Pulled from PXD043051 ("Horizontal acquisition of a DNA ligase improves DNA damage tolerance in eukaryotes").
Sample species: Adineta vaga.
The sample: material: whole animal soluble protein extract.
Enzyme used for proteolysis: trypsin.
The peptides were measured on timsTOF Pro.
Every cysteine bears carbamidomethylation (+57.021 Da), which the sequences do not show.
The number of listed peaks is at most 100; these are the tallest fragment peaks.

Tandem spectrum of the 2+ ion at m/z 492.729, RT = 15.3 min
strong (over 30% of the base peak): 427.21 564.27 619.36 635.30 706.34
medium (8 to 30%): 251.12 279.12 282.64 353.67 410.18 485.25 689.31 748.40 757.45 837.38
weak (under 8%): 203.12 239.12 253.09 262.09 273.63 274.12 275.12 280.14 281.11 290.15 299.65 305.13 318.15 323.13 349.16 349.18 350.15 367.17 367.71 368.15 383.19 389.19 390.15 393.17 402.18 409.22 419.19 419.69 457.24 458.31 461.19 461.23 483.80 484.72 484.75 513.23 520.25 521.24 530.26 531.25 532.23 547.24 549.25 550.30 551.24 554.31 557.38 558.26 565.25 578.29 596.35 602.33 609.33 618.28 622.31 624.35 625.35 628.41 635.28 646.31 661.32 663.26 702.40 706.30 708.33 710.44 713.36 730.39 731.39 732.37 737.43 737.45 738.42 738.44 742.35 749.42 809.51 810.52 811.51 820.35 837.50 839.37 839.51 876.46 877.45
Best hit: FMAAHHDR (confidence 0.99)
Modifications: none
Calculated monoisotopic mass: 983.4396 Da
Backbone bonds with an ion: 6 of 7
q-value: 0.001
Observed mass: 983.443 Da
Order taken from the database: D7-R8
Identified fragments: a2 251.12 | int(HD) 253.09 | y4-18^2 273.63 | y4-17^2 274.12 | int(HH) 275.12 | b2 279.12 | int(AAH) 280.14 | y4^2 282.64 | y2 290.15 | y5^2 318.15 | b3 350.15 | y6^2 353.67 | int(HHD) 390.15 | y3-17 410.18 | y7^2 419.19 | y3 427.21 | int(AHHD) 461.19 | a5 530.26 | y4-17 547.24 | b5 558.26 | y4 564.27 | y5-17 618.28 | y5 635.30 | y6-17 689.31 | y6 706.34 | y7-17 820.35 | y7 837.38